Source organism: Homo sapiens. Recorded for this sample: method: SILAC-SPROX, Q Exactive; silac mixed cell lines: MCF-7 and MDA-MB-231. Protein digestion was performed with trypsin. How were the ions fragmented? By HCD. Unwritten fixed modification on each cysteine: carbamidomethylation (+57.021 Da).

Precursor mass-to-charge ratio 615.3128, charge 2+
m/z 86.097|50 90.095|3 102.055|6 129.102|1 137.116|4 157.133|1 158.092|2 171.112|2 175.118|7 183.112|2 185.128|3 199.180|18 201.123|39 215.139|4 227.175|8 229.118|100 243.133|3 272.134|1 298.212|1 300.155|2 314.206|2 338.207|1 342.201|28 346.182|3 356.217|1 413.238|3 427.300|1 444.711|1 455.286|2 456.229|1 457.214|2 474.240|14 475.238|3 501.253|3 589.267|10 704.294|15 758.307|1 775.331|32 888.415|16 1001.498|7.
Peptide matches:
1. VEILAN(deam)DQGNR	tentative
2. VEIIAN(deam)DQGNR	tentative
Mass alone cannot separate the I and L versions.
Measured neutral mass: 1228.611 Da
Fragment assignments for the first candidate:
86.097  Imm-L/I
102.055  Imm-E
157.133  int(LA-CO)
158.092  y1-NH3
175.118  y1
185.128  int(LA)
199.180  int(IL-CO)
201.123  a2
215.139  int(EI-CO)
227.175  int(IL)
229.118  b2
243.133  int(EI)
272.134  y2-NH3
298.212  int(ILA)
300.155  int(LAN(deam))
314.206  a3
338.207  int(EIL-H2O)
342.201  b3
346.182  y3
356.217  int(EIL)
413.238  int(ILAN(deam))
444.711  y8++
455.286  b4
456.229  y4-H2O
457.214  y4-NH3
474.240  y4
501.253  y9++
589.267  y5
704.294  y6
758.307  y7-NH3
775.331  y7
888.415  y8
1001.498  y9